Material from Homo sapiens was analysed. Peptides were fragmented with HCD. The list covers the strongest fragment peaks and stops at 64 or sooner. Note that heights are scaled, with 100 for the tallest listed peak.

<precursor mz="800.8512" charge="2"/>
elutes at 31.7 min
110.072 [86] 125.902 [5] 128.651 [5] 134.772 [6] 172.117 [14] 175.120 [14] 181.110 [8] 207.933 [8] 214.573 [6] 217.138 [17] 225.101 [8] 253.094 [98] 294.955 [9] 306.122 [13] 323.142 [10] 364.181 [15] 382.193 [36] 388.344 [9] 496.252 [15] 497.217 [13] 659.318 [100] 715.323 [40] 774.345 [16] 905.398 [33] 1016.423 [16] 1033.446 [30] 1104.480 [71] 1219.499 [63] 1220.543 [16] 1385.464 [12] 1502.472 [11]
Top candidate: MIHDAQMDYYGTR (0.99)
Theoretical neutral mass: 1599.6810 Da; Backbone bonds with an ion: 8 of 12; Protein: Protein SEC13 homolog (SEC13, P55735); Observed mass: 1599.688 Da; Residues whose order the peaks leave open: M1-H3, Y10-T12
Peak labels: y5 at 659.32, internal HD at 253.09, immonium H at 110.07, y9 at 1104.48, y10 at 1219.50, b3 at 382.19, y7 at 905.40, y8 at 1033.45, a2 at 217.14, y6 at 774.35, y8-NH3 at 1016.42, y4 at 496.25, b3-H2O at 364.18, y1 at 175.12, b4 at 497.22, internal HD-CO at 225.10